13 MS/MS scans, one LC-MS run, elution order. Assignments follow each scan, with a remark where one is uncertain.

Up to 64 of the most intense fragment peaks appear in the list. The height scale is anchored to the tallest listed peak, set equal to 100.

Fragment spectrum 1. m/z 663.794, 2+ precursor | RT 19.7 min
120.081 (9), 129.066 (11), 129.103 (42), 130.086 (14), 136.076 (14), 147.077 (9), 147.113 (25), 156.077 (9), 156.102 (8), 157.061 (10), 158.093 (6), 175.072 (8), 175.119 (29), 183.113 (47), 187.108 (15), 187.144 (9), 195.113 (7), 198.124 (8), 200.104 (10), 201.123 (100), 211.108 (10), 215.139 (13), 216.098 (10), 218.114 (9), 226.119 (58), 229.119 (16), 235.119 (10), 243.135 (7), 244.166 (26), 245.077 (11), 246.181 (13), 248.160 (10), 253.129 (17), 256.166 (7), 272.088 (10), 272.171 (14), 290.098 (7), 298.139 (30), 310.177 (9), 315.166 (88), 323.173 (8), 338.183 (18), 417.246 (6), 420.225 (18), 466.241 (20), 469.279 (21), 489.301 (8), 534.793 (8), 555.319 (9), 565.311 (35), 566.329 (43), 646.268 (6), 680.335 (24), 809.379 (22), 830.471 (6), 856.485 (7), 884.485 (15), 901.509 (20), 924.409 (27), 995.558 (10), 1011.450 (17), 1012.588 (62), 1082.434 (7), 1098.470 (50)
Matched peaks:
ion	m/z
y(1)	175.119
y(2)	338.183
y(3)	466.241
y(4)	565.311
y(5)	680.335
y(6)	809.379
y(7)	924.409
y(9)	1098.470
b(2)	229.119
y(1)-NH3	158.093
b(2)-H2O	211.108
b(3)-H2O	298.139
a(2)	201.123
internal SSD-H2O	272.088
internal SSD	290.098
Imm-Y	136.076
Call: EVSSDEDVQYR
Estimated confidence: very strong
Elemental formula: C54H83N15O24
Theoretical neutral mass: 1325.5735 Da
Matched intensity: 34%
Cleavages seen: 8 of 10
Measured neutral mass: 1325.573 Da
Order not shown by the fragments: E1-V2

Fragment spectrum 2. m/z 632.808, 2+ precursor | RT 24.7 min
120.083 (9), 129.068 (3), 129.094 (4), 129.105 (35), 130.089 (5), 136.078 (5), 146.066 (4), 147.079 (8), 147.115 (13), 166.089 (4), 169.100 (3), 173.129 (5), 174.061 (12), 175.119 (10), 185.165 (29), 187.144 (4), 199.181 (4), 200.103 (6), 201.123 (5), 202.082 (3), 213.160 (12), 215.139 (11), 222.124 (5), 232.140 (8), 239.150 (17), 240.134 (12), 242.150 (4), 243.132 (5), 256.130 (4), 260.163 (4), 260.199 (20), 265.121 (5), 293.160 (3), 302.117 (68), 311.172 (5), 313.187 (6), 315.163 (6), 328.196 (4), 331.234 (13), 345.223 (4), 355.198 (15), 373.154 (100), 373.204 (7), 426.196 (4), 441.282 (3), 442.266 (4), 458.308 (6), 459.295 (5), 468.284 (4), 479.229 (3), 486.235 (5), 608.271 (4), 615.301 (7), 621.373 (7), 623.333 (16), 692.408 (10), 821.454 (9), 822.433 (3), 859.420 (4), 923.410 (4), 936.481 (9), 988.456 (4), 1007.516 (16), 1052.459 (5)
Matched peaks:
ion	m/z
y(1)	147.115
y(4)	479.229
y(5)	608.271
y(8)	923.410
y(9)	1052.459
b(2)	213.160
y(1)-NH3	130.089
y(2)-NH3	201.123
y(8)-CH4SO	859.420
y(9)-CH4SO	988.456
a(2)	185.165
Call: VLEDSLEM[+15.9949]NAK
Estimated confidence: moderate
Measured neutral mass: 1263.601 Da

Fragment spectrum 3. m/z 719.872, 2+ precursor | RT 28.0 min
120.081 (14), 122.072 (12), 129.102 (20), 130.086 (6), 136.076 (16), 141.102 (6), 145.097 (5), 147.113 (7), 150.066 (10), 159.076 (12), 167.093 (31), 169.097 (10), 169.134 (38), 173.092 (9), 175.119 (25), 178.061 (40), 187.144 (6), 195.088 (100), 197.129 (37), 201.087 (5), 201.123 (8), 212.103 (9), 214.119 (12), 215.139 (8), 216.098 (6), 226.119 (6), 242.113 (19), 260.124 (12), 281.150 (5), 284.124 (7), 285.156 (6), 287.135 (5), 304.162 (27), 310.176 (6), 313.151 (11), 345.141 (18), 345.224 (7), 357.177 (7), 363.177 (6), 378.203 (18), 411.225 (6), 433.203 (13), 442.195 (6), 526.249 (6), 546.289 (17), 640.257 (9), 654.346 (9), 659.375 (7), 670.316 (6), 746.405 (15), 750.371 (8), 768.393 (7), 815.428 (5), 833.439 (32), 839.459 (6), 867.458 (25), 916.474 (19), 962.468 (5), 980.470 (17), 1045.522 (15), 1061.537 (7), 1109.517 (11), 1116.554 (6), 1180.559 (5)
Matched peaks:
ion	m/z
y(2)	281.150
y(3)	378.203
b(2)	195.088
b(4)	363.177
b(9)	962.468
b(10)	1061.537
a(2)	167.093
internal PALE	411.225
internal PALED	526.249
internal PALEDK	654.346
Imm-Y	136.076
Call: GHPALEDKNVPVY
Estimated confidence: weak
Measured neutral mass: 1437.729 Da

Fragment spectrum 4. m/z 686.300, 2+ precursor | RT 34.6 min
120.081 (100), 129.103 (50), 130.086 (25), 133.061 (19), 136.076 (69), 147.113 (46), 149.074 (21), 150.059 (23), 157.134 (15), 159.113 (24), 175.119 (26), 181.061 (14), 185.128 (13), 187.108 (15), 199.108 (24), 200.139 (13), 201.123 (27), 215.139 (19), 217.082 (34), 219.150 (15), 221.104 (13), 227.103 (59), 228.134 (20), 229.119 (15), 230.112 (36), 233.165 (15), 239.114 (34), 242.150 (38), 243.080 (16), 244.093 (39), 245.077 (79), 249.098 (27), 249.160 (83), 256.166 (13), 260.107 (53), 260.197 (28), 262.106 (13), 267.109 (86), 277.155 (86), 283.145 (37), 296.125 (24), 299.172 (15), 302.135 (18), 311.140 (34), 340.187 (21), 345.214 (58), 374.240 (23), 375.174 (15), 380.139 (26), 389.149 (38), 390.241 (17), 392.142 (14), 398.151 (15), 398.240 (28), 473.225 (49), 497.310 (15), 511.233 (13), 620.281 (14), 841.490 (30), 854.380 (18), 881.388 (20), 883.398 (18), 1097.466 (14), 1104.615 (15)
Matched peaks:
ion	m/z
y(1)	147.113
y(3)	345.214
y(7)	881.388
b(2)	245.077
b(3)	392.142
y(1)-H2O	129.103
y(1)-NH3	130.086
a(2)	217.082
Imm-F	120.081
Imm-Y	136.076
Call: DEFVEDYEPTK
Estimated confidence: very strong
Elemental formula: C61H86N12O24
Theoretical neutral mass: 1370.5878 Da
Matched intensity: 26%
Cleavages seen: 5 of 10
Measured neutral mass: 1370.585 Da
Order not shown by the fragments: D1-E2, E5-E8, P9-T10

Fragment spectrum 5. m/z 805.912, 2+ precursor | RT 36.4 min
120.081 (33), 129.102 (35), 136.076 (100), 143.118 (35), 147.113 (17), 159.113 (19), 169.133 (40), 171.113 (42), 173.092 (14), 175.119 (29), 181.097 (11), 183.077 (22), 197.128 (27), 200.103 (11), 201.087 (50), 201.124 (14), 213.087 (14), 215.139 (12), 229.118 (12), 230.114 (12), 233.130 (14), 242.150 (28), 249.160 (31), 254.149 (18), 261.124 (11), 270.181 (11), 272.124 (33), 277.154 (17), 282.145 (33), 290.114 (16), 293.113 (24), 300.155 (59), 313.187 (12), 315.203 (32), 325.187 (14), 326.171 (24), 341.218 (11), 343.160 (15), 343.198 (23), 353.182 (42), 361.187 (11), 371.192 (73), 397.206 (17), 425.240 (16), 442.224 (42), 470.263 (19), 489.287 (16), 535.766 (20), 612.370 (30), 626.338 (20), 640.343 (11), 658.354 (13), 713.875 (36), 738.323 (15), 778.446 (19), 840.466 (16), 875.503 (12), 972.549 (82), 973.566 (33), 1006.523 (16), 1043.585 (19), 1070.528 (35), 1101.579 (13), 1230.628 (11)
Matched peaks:
ion	m/z
y(1)	147.113
y(3)	315.203
y(6)	612.370
y(10)	1070.528
y(10)(2+)	535.766
b(2)	201.087
b(3)	300.155
b(4)	371.192
b(5)	470.263
y(1)-H2O	129.102
y(2)-NH3	201.124
y(8)-H3PO4	778.446
y(9)-H3PO4	875.503
y(10)-H3PO4	972.549
y(11)-H3PO4	1043.585
b(2)-H2O	183.077
b(3)-H2O	282.145
b(4)-H2O	353.182
a(2)	173.092
a(4)	343.198
internal AVA	242.150
internal VAV	270.181
internal AVAV	341.218
Call: EAVAVAPPPS[+79.9663]PSLPAK
Estimated confidence: strong
Elemental formula: C70H116N17O24P
Theoretical neutral mass: 1609.8117 Da
Matched intensity: 43%
Cleavages seen: 8 of 15
Measured neutral mass: 1609.809 Da
Order not shown by the fragments: E1-A2, P7-S10, P11-L13, P14-A15

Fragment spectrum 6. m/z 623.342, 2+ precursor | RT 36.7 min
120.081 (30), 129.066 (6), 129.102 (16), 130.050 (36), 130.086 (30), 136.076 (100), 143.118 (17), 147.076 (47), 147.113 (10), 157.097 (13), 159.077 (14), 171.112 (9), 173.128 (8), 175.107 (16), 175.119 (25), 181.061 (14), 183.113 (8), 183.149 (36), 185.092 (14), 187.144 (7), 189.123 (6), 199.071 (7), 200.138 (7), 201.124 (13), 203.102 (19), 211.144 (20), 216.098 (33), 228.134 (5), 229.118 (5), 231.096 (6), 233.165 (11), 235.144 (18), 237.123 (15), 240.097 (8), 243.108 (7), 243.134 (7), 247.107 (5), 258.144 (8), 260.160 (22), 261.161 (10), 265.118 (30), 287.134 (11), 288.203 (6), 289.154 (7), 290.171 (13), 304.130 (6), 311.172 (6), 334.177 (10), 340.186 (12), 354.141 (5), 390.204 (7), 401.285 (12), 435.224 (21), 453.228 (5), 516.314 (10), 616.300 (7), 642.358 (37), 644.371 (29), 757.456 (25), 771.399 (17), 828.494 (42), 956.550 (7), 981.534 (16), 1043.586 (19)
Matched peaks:
ion	m/z
y(1)	175.119
y(2)	288.203
y(3)	401.285
y(4)	516.314
y(5)	644.371
y(6)	757.456
y(7)	828.494
y(8)	956.550
y(9)	1043.586
b(2)	203.102
b(2)-H2O	185.092
a(2)	175.107
internal SQA	287.134
Call: TTSQAIQDIIR
Estimated confidence: very strong
Elemental formula: C52H92N16O19
Theoretical neutral mass: 1244.6725 Da
Matched intensity: 22%
Cleavages seen: 9 of 10
Measured neutral mass: 1244.669 Da
Order not shown by the fragments: none

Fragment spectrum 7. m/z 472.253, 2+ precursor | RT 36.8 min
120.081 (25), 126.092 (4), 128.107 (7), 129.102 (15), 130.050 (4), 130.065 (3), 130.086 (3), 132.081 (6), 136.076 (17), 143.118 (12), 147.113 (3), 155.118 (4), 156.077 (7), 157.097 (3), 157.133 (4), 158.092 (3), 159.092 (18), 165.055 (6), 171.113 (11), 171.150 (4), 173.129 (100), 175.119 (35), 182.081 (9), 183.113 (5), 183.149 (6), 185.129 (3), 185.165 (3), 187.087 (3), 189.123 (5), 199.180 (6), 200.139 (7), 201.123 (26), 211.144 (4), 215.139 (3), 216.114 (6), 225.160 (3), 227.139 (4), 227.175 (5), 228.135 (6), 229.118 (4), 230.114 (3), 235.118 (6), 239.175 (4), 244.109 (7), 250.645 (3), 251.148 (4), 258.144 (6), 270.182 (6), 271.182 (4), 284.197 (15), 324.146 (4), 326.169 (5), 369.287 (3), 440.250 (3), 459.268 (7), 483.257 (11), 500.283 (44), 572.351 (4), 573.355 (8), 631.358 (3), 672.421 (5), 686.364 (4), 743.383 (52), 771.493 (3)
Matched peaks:
ion	m/z
y(1)	175.119
y(4)	500.283
y(4)(2+)	250.645
y(5)	686.364
y(6)	743.383
b(2)	201.123
b(3)	258.144
y(1)-NH3	158.092
y(4)-NH3	483.257
b(2)-H2O	183.113
a(2)	173.129
internal VG-CO	129.102
internal VG	157.097
internal PL-CO	183.149
internal PL	211.144
internal GW-CO	216.114
internal LD	229.118
internal GW	244.109
internal PLD	326.169
Imm-W	159.092
Call: TVGWPLDR
Estimated confidence: strong
Elemental formula: C43H66N12O12
Theoretical neutral mass: 942.4923 Da
Matched intensity: 58%
Cleavages seen: 4 of 7
Measured neutral mass: 942.491 Da
Order not shown by the fragments: T1-V2, P5-D7

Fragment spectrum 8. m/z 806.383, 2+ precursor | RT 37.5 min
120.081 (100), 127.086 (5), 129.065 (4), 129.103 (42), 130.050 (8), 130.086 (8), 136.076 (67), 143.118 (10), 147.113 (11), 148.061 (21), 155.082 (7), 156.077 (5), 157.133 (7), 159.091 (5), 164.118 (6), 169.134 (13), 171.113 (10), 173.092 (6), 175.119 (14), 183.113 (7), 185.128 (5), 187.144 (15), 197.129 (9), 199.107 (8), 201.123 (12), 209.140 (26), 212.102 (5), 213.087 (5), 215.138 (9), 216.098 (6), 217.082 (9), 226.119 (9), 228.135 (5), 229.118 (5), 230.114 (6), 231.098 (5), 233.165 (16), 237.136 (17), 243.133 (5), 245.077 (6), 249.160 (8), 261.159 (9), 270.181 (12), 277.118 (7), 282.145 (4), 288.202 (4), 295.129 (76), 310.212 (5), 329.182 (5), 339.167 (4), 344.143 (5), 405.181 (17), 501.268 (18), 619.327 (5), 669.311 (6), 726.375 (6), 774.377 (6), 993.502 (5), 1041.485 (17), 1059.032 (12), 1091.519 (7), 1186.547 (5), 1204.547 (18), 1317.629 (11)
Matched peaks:
ion	m/z
y(1)	148.061
y(2)	295.129
b(10)	1041.485
b(11)	1204.547
b(12)	1317.629
y(1)-H2O	130.050
y(2)-H2O	277.118
b(11)-H2O	1186.547
internal GP-CO	127.086
internal GP	155.082
internal TE-H2O	213.087
internal SE	217.082
internal TE	231.098
internal IF-CO	233.165
internal IF	261.159
internal PPS	282.145
internal GPPS	339.167
Imm-F	120.081
Imm-Y	136.076
Call: KTEQGPPSSEYIFE
Estimated confidence: moderate
Measured neutral mass: 1610.751 Da

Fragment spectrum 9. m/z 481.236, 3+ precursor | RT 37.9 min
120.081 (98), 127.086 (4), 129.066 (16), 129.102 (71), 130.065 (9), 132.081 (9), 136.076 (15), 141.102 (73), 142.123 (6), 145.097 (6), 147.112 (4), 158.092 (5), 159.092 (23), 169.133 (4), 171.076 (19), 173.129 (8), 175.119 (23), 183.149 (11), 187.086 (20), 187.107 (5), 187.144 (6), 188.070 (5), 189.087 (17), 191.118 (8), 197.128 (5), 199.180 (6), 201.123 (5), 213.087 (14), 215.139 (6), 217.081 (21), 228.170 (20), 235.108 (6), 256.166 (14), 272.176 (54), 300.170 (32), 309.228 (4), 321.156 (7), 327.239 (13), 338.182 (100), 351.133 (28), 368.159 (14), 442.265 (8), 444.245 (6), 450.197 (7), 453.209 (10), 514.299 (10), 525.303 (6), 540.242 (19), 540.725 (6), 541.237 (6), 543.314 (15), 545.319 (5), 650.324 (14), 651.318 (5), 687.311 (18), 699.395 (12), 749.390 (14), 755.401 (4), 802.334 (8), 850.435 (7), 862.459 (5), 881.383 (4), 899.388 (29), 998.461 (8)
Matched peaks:
ion	m/z
y(1)	175.119
y(2)	338.182
y(3)	453.209
y(4)	540.242
y(5)	687.311
y(6)	802.334
y(7)	899.388
y(7)(2+)	450.197
y(8)	998.461
b(2)	217.081
b(4)	444.245
b(5)	543.314
b(7)	755.401
y(1)-NH3	158.092
y(2)-NH3	321.156
y(7)-H2O	881.383
b(5)-H2O	525.303
a(2)	189.087
internal VP-CO	169.133
internal VP	197.128
internal PD	213.087
internal VK	228.170
internal FS	235.108
internal VKV	327.239
internal DVKV	442.265
Imm-F	120.081
Imm-Y	136.076
Call: TDVKVPDFSDYR
Estimated confidence: very strong
Elemental formula: C64H96N16O22
Theoretical neutral mass: 1440.6885 Da
Matched intensity: 47%
Cleavages seen: 9 of 11
Measured neutral mass: 1440.686 Da
Order not shown by the fragments: T1-D2, V3-K4

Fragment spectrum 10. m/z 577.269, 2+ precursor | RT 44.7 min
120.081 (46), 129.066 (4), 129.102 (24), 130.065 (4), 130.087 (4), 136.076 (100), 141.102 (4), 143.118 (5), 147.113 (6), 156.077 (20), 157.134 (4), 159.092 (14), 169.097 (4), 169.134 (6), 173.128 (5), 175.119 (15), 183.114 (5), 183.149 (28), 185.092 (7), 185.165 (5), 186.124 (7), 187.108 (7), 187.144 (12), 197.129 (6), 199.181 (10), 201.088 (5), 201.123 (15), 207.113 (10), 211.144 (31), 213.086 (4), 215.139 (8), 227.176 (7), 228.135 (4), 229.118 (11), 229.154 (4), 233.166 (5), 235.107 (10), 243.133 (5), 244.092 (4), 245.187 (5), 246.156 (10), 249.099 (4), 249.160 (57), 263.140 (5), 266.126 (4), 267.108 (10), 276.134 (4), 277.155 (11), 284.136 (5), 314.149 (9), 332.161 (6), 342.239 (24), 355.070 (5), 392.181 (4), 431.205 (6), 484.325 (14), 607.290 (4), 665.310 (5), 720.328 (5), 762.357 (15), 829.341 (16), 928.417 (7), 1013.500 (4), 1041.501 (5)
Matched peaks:
ion	m/z
y(1)	156.077
y(2)	284.136
y(3)	431.205
y(5)	665.310
y(6)	762.357
b(2)	277.155
b(3)	392.181
y(2)-H2O	266.126
y(2)-NH3	267.108
a(2)	249.160
internal PSF-H2O	314.149
internal PSF	332.161
internal PSFFQ	607.290
Imm-F	120.081
Imm-Y	136.076
Call: YLDPSFFQH
Estimated confidence: strong
Elemental formula: C56H72N12O15
Theoretical neutral mass: 1152.5240 Da
Matched intensity: 42%
Cleavages seen: 6 of 8
Measured neutral mass: 1152.523 Da
Order not shown by the fragments: Y1-L2, S5-F6

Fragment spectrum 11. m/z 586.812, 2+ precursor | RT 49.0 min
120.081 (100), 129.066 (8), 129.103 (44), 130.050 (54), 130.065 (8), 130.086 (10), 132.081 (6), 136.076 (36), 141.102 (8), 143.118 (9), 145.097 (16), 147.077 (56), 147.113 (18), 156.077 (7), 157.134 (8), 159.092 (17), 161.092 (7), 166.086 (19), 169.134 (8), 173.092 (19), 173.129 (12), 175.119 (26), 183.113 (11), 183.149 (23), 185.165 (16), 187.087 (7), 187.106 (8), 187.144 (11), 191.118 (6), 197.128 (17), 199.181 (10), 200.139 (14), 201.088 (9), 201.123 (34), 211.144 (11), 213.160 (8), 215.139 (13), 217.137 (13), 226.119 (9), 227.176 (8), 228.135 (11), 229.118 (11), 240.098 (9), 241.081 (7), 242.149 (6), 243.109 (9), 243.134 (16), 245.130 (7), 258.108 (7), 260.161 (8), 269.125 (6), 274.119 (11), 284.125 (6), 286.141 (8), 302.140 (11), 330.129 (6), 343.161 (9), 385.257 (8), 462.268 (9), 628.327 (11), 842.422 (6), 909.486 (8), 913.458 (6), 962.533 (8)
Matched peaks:
ion	m/z
y(1)	147.077
y(2)	260.161
b(3)	286.141
b(6)	628.327
b(8)	842.422
b(9)	913.458
y(1)-H2O	129.066
y(1)-NH3	130.050
y(2)-H2O	242.149
y(2)-NH3	243.134
Call: DGLKDVVDALQ
Estimated confidence: very strong
Elemental formula: C50H85N13O19
Theoretical neutral mass: 1171.6085 Da
Matched intensity: 19%
Cleavages seen: 5 of 10
Measured neutral mass: 1171.609 Da
Order not shown by the fragments: D1-L3, K4-V6, V7-D8

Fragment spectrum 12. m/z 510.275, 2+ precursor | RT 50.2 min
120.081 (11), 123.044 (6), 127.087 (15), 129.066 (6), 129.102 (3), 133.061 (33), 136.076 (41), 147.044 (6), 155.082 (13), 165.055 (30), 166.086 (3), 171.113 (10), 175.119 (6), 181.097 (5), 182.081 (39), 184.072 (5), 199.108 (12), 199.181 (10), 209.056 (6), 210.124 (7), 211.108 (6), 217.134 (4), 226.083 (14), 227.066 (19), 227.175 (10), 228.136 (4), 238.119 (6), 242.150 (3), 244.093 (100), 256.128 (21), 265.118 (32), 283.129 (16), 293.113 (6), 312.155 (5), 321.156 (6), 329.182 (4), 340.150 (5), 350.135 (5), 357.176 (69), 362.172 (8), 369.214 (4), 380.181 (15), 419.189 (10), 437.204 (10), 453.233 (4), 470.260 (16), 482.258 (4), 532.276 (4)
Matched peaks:
ion	m/z
y(1)	182.081
y(2)	283.129
y(3)	380.181
y(4)	437.204
b(2)	244.093
b(3)	357.176
b(4)	470.260
y(2)-H2O	265.118
y(3)-H2O	362.172
y(4)-H2O	419.189
y(5)-H2O	532.276
b(2)-H2O	226.083
b(2)-NH3	227.066
b(3)-NH3	340.150
b(4)-NH3	453.233
a(3)	329.182
internal GP-CO	127.087
internal GP	155.082
internal LG	171.113
internal PT-H2O	181.097
internal PT	199.108
internal LL-CO	199.181
internal LL	227.175
internal GPT-H2O	238.119
internal QL	242.150
internal GPT	256.128
internal LGPT	369.214
Imm-Y	136.076
Call: DQLLLGPTY
Estimated confidence: very strong
Elemental formula: C47H74N10O15
Theoretical neutral mass: 1018.5335 Da
Matched intensity: 76%
Cleavages seen: 7 of 8
Measured neutral mass: 1018.535 Da
Order not shown by the fragments: D1-Q2

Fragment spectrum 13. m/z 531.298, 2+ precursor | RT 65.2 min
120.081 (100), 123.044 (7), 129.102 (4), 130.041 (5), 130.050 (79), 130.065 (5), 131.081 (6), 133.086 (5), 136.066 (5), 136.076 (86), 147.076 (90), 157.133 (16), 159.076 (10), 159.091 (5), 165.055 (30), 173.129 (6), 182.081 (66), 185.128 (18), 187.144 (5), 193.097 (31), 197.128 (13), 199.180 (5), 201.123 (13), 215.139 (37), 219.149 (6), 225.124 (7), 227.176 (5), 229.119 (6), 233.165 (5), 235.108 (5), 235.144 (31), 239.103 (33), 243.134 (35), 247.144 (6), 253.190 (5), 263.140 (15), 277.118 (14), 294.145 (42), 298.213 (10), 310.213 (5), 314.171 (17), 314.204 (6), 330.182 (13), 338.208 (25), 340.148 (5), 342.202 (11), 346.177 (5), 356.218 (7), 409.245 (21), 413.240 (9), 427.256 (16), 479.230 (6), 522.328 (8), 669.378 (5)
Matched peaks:
ion	m/z
y(1)	147.076
y(2)	294.145
b(2)	243.134
b(3)	356.218
b(4)	427.256
b(6)	669.378
y(1)-NH3	130.050
y(2)-NH3	277.118
b(2)-H2O	225.124
b(3)-H2O	338.208
b(4)-H2O	409.245
b(5)-H2O	522.328
a(2)	215.139
internal LA-CO	157.133
internal LA	185.128
internal LL-CO	199.180
internal EV-CO	201.123
internal VF-CO	219.149
internal LL	227.176
internal EV	229.119
internal VF	247.144
internal LLA	298.213
internal ALE	314.171
internal LEV	342.202
internal ALEV	413.240
Imm-F	120.081
Call: ELLALEVFQ
Estimated confidence: very strong
Elemental formula: C50H80N10O15
Theoretical neutral mass: 1060.5805 Da
Matched intensity: 59%
Cleavages seen: 6 of 8
Measured neutral mass: 1060.581 Da
Order not shown by the fragments: E1-L2, L5-E6

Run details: Sampled organism(s): Mus musculus. Kidney mitochondrial membranes (20 µg) digested with trypsin in 0.5% deoxycholate for 48 h; deoxycholate removed by ethyl acetate extraction; nano C18 reverse-phase LC, 84 min gradient; Q Exactive Plus, HCD top-10 DDA, label-free. Experimental condition: material: kidney mitochondrial membranes; genotype: Ndufs4 knockout (-/-); health: Leigh syndrome model; time: age 4-5 weeks. The digesting enzyme was trypsin. Method used for fragmentation: HCD.